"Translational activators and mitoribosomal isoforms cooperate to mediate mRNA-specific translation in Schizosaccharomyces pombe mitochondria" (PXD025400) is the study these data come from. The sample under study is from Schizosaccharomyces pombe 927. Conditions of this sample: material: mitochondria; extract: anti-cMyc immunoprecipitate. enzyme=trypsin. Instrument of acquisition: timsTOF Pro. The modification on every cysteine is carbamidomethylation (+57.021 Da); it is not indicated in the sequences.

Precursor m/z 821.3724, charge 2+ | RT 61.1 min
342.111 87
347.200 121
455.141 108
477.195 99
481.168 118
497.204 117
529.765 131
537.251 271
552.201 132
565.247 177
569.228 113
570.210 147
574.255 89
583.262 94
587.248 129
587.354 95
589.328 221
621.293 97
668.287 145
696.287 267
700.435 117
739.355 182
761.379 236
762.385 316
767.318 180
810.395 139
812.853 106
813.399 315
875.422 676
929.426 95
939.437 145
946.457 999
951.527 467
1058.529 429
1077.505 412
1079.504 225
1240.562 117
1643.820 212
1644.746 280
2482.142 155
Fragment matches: y3 +ATR at 347.200 | y5 +EI at 589.328 | y7 +GD at 761.379 | y8 +N at 875.422 | y9 +A at 946.457 | y10 +M at 1077.505 | y11 +Y at 1240.562 | b5 at 565.247 | b6 +M at 696.287 | b7 +A at 767.318 | y9-NH3 at 929.426 | a5 at 537.251 | a6 at 668.287 | prec-NH3++ at 812.853 | internal CYM at 455.141
Proposed sequence: AGLCYMANGDEIATR [very high, 99%]
Mods: only the fixed ones
Molecular formula: C67H108N20O24S2
Monoisotopic mass: 1640.7287 Da
Mass error: +1.0 ppm
Intensity explained: 48%
Backbone bonds with an ion: 7 of 14
Source protein: Probable vesicular-fusion protein sec17 homolog (sec17, Q9P4X4)
Protein positions: 202-216
Protein's organism: Schizosaccharomyces pombe
Neutral mass: 1640.730 Da
Stretches of unproven order: A1-C4, G9-D10, E11-I12, A13-R15